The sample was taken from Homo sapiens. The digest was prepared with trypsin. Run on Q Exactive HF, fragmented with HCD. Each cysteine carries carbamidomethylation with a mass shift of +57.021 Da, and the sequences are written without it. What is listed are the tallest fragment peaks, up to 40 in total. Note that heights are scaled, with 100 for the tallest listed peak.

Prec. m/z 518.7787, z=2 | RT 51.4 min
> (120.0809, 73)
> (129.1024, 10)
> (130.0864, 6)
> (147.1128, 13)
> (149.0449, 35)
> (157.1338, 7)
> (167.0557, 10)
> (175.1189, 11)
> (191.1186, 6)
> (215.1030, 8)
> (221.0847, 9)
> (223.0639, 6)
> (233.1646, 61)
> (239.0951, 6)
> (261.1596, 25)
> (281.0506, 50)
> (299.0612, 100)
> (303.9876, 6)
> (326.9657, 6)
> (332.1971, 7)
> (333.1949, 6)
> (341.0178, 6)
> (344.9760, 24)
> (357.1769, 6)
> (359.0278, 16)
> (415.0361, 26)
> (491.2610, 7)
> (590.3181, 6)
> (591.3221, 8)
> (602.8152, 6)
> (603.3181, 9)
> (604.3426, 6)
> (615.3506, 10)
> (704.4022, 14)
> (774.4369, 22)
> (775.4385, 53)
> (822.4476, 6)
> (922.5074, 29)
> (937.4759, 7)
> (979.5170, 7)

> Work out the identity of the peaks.
120.08 immonium F, 147.11 y1, 129.10 y1-18, 603.32 b6, 215.10 b2, 491.26 y4, 937.48 y8, 130.09 y1-17, 822.45 y7, 604.34 y5, 333.19 y2

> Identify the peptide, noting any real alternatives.
VDAFLGTWK
Confidence: 99%